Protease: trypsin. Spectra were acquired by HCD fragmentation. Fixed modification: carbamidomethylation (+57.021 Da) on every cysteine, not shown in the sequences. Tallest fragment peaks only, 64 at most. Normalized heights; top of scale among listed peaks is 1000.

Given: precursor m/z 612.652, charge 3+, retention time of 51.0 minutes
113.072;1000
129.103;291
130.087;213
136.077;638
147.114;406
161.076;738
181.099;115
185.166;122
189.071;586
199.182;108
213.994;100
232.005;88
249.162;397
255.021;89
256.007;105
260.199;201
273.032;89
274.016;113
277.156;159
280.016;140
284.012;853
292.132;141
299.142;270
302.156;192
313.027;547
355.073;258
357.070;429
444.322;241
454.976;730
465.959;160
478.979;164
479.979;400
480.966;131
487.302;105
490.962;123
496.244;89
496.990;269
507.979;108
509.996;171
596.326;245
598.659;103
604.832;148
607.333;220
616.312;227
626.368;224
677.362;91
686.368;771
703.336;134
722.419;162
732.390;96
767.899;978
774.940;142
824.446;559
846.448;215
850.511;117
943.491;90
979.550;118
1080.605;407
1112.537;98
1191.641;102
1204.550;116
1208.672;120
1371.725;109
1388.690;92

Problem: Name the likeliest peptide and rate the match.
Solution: GMLYYQTEKYDLAIK (confident)

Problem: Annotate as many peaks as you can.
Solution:
| m/z | ion |
|---|---|
| 129.103 | y1-H2O |
| 130.087 | y1-NH3 |
| 136.077 | imm(Y) |
| 147.114 | y1 |
| 161.076 | a2 |
| 189.071 | b2 |
| 249.162 | LY-CO internal |
| 260.199 | y2 |
| 277.156 | LY internal |
| 292.132 | YQ internal |
| 302.156 | b3 |
| 444.322 | y4 |
| 596.326 | y10-NH3^2 |
| 604.832 | y10^2 |
| 677.362 | y11-H2O^2 |
| 686.368 | y11^2 |
| 722.419 | y6 |
| 767.899 | y12^2 |
| 824.446 | y13^2 |
| 850.511 | y7 |
| 979.550 | y8 |
| 1080.605 | y9 |
| 1191.641 | y10-NH3 |
| 1208.672 | y10 |
| 1371.725 | y11 |

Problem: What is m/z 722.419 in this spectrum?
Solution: The peak at m/z 722.419 is the ion y6, which here means the last 6 residues (YDLAIK), charge 1+.

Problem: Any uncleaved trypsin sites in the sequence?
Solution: 1 skipped, after K9.

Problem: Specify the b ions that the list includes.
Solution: b2 and b3.

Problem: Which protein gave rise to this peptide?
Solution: Neutrophil cytosol factor 2 (NCF2, P19878), residues 78 to 92.